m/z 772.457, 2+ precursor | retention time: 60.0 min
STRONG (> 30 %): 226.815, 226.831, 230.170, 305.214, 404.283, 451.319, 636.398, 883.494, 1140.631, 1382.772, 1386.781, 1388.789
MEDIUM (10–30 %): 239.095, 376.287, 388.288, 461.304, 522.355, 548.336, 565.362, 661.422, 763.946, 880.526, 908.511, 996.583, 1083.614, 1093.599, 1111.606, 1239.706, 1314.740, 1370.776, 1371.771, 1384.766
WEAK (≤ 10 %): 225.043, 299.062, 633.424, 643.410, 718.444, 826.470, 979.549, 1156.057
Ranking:
  (tmtpro)-VGSLGW(kyn)ANK(tmtpro) (highly likely, 90%)
Mods: a TMTpro tag on the N-terminus, oxidation to kynurenine on W6 and a TMTpro tag on K9 | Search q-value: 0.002 | Neutral mass: 1542.899 Da
Fragment ions:
451.32,y1
565.36,y2
636.40,y3
826.47,y4
883.49,y5
996.58,y6
1083.61,y7
1140.63,y8
404.28,b1
461.30,b2
548.34,b3
661.42,b4
718.44,b5
908.51,b6
979.55,b7
1093.60,b8
643.41,b4-H2O
376.29,a1
633.42,a4
880.53,a6
763.95,parent-NH3^2
305.21,whole tag

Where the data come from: The digest was prepared with trypsin. Instrument for these spectra: Orbitrap Fusion Lumos.